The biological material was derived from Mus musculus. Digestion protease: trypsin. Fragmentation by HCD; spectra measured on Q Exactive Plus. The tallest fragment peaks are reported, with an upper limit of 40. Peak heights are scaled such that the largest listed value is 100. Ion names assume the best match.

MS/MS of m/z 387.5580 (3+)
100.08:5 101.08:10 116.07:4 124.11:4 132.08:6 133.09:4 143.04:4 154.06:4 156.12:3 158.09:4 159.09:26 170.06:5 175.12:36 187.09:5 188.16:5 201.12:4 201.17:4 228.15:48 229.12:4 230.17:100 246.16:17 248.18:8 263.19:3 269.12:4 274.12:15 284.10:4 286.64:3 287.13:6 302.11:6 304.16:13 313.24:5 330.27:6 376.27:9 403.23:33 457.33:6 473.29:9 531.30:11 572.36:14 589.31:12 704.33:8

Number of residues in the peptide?
Number of residues: 7.

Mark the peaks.
y1-17 at 158.09 | immonium W at 159.09 | y1 at 175.12 | intact tag at 230.17 | y4-17(2+) at 286.64 | y2-17 at 287.13 | y2 at 304.16 | y3 at 403.23 | b2 at 457.33 | y6(2+) at 531.30 | b3 at 572.36 | y4 at 589.31 | y5 at 704.33

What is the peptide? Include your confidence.
VK(tmt)DWVER (99%)

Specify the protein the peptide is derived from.
Acetyl-CoA carboxylase 1 (Acaca, Q5SWU9), residues 877 to 883.

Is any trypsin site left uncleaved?
Cleavage did not occur after K2; the total is 1.

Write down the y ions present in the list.
y1, y2, y3, y4, y5 and y6.

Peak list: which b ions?
b2 and b3.